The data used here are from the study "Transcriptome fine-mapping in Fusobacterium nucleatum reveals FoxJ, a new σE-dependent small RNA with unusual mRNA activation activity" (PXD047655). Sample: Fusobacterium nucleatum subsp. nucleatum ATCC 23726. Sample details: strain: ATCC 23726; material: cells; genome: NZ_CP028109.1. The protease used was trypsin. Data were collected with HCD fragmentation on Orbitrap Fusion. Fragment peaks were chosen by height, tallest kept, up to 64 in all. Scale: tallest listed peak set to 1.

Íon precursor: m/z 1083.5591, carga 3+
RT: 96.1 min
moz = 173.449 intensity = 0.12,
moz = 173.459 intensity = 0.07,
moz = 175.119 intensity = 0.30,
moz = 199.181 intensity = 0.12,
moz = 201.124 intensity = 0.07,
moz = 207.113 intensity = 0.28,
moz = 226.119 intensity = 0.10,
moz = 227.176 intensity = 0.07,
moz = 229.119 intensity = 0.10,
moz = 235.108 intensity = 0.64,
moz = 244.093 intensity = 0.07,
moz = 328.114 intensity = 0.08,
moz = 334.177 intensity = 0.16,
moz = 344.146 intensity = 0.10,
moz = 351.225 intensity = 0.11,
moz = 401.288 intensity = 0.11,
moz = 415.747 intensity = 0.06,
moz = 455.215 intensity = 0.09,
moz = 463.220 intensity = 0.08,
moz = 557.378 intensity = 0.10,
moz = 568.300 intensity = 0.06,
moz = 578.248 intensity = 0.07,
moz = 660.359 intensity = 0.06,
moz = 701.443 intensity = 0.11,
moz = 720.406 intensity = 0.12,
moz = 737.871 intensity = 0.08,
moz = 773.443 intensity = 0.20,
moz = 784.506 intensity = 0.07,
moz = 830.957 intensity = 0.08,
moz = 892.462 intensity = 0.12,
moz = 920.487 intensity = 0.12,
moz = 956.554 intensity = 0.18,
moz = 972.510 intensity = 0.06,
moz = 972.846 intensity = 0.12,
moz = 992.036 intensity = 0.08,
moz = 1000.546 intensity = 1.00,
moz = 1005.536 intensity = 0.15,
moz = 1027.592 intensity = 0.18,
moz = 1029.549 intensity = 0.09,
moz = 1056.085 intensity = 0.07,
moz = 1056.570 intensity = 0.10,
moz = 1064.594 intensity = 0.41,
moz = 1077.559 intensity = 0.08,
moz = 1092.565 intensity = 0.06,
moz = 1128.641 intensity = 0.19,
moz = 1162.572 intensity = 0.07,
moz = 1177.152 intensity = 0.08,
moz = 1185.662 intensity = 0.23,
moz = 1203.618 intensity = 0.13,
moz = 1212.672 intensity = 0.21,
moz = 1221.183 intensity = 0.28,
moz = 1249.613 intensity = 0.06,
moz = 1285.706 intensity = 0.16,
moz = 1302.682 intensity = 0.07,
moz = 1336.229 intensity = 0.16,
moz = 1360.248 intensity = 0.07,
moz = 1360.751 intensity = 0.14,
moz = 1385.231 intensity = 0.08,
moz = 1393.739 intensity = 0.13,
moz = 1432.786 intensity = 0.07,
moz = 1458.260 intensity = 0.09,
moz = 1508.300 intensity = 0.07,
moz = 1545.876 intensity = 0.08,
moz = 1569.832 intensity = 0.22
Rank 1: YAVEDTEANKKPLEDIIVFNEEGVTIRR
Certainty: fairly high
Mods: none; Precursor error: -5.2 ppm; Bonds covered: 17 of 27; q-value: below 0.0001; From protein: OmpA family protein (ompF, D5RC11); Protein positions: 37-64; Species: Fusobacterium nucleatum; Precursor neutral mass: 3247.655 Da
Explained peaks: 175.119 [y_1+]; 199.181 [internal II-CO]; 201.124 [internal VT]; 207.113 [a_2+]; 227.176 [internal II]; 229.119 [internal VE]; 235.108 [b_2+]; 244.093 [internal NE]; 334.177 [b_3+]; 344.146 [internal VED]; 351.225 [y_6++]; 415.747 [y_7++]; 455.215 [internal PLED]; 463.220 [b_4+]; 568.300 [internal PLEDI]; 578.248 [b_5+]; 660.359 [y_11++]; 701.443 [y_6+]; 773.443 [y_13++]; 830.957 [y_14++]; 972.510 [y_25+++]; 972.846 [y_25+++ isotope]; 992.036 [y_17-NH3++]; 1000.546 [y_17++]; 1005.536 [y_26+++]; 1056.085 [y_18-NH3++]; 1064.594 [y_18++]; 1077.559 [prec-H2O+++]; 1128.641 [y_19++]; 1177.152 [y_20-NH3++]; 1185.662 [y_20++]; 1203.618 [y_10-NH3+]; 1212.672 [y_21-NH3++]; 1221.183 [y_21++]; 1249.613 [b_11+]; 1285.706 [y_22++]; 1302.682 [y_11-NH3+]; 1336.229 [y_23++]; 1385.231 [y_24-NH3++]; 1393.739 [y_24++]; 1432.786 [y_12+]; 1458.260 [y_25++]; 1545.876 [y_13+]